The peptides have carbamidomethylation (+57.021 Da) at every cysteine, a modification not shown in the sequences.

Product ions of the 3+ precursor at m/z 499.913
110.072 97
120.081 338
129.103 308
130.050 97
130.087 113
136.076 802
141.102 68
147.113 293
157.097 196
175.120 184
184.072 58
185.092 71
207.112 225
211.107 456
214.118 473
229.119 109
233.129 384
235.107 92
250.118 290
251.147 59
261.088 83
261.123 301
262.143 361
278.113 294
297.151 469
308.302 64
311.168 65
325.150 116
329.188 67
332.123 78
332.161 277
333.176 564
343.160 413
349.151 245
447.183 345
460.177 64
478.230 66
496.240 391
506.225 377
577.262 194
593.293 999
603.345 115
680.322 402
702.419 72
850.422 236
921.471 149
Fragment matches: y1 +K 147.113; y2 +D 262.143; y3 +A 333.176; y4 +Y 496.240; y5 +P 593.293; y5(2+) 297.151; y6 +S 680.322; y8 +GL 850.422; y9 +A 921.471; b1 +(ac)-S 130.050; b2 +V 229.119; b3 +N 343.160; b4 +Y 506.225; b5 +A 577.262; y1-H2O 129.103; y1-NH3 130.087; y4-H2O 478.230; b2-H2O 211.107; b3-H2O 325.150; internal SP-CO 157.097; internal SP 185.092; internal YA-CO 207.112; internal VN 214.118; internal PY-CO 233.129; internal YA 235.107; internal NY-CO 250.118; internal PY 261.123; internal NY 278.113; internal PYA 332.161; internal NYA 349.151; Imm-Y 136.076
Candidates:
1) (ac)-SVNYAAGLSPYADK - near certain, 99%
Modified residues: acetylation on the N-terminus
Molecular formula: C67H100N16O23
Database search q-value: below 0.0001
From protein: NAD-dependent protein deacylase sirtuin-6 (SIRT6, Q8N6T7)
Species: Homo sapiens
Observed mass: 1496.717 Da

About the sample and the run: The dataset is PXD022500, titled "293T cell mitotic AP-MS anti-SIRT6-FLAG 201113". Taxonomy: Homo sapiens. Sample conditions: strain: HEK293T; material: cells; treatment: paclitaxel (mitotic arrest); time: mitosis; medium: DMEM with 10% fetal bovine serum; extract: anti-FLAG immunoprecipitation, in-gel digest. The peptides come from proteins digested with trypsin. Spectra from Q Exactive HF, fragmentation method HCD.